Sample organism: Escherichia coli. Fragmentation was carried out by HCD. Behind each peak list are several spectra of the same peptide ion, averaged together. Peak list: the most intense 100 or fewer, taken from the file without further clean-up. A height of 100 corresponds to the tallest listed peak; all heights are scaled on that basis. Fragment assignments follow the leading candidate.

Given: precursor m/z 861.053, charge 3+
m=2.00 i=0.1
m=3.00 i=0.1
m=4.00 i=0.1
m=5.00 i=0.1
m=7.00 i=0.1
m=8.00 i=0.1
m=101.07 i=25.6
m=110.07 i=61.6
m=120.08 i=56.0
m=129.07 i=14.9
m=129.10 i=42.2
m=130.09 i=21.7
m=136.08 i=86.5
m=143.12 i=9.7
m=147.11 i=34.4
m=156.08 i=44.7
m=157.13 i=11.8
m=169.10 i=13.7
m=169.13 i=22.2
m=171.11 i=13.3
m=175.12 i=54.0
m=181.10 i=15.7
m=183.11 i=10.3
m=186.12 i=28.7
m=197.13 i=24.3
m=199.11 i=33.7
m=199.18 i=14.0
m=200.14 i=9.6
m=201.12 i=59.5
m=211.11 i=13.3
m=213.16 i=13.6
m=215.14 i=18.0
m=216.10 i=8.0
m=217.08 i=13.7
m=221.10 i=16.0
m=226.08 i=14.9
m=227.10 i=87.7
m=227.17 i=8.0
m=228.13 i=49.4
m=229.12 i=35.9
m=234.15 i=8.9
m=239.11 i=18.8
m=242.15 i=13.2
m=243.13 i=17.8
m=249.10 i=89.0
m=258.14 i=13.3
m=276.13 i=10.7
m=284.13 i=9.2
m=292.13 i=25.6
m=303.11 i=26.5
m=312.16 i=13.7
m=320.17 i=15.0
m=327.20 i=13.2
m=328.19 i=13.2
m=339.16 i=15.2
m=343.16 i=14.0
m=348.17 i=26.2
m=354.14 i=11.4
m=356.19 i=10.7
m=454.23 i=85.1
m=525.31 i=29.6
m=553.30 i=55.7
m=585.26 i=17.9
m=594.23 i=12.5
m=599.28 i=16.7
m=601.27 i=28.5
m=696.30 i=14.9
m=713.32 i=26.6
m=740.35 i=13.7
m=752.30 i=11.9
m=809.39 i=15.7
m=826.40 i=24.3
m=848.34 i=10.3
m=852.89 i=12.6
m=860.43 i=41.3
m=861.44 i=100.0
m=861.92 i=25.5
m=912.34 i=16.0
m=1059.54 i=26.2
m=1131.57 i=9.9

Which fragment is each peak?
156.08 → y1 +H
303.11 → y2 +M(ox)
594.23 → y4 +YQ
752.30 → y6 +GT
912.34 → y7 +C(cam)
228.13 → b2 +VQ
343.16 → b3 +D
585.26 → b5 +QN
713.32 → b6 +Q
826.40 → b7 +I
239.11 → y2-CH4SO
848.34 → y7-CH4SO
211.11 → b2-NH3
696.30 → b6-NH3
809.39 → b7-NH3
200.14 → a2
327.20 → LNV internal
356.19 → NQI internal
454.23 → PELN internal
553.30 → PELNV internal
101.07 → immonium Q
110.07 → immonium H
136.08 → immonium Y

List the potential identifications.
  VQDQNQIPELNVYQC(cam)GTYQM(ox)H, probability 0.99

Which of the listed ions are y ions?
y1, y2, y4, y6 and y7.

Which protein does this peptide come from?
S-ribosylhomocysteine lyase (luxS, P45578), residues 114 to 134.

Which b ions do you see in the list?
b2, b3, b5, b6 and b7.

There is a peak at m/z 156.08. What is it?
The m/z 156.08 peak is y1, meaning the last residue (H), charge 1+.